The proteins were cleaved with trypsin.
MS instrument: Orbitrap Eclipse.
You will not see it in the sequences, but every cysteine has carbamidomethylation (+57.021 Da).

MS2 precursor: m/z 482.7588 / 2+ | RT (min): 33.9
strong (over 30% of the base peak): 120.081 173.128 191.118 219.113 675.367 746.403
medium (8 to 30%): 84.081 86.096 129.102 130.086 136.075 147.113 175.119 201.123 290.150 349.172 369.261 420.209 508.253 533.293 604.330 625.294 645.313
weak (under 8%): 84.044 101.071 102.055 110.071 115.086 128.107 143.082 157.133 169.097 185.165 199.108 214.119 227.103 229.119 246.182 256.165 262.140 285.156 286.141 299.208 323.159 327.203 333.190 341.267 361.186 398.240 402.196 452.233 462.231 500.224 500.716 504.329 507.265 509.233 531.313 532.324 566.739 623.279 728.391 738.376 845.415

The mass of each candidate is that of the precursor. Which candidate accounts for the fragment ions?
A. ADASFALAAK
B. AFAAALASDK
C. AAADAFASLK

The answer is B. Matched b and y ions per candidate: 1 for A, 11 for B and 3 for C.

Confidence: secure
Ion assignments: 147.11 is y1 | 262.14 is y2 | 349.17 is y3 | 420.21 is y4 | 533.29 is y5 | 604.33 is y6 | 675.37 is y7 | 746.40 is y8 | 219.11 is b2 | 290.15 is b3 | 361.19 is b4 | 129.10 is y1-H2O | 130.09 is y1-NH3 | 402.20 is y4-H2O | 728.39 is y8-H2O | 191.12 is a2 | 333.19 is a4 | 115.09 is int(AA-CO) | 143.08 is int(AA) | 214.12 is int(AAA) | 256.17 is int(AAL) | 327.20 is int(AAAL) | 84.08 is imm(K-NH3) | 86.10 is imm(L/I) | 120.08 is imm(F)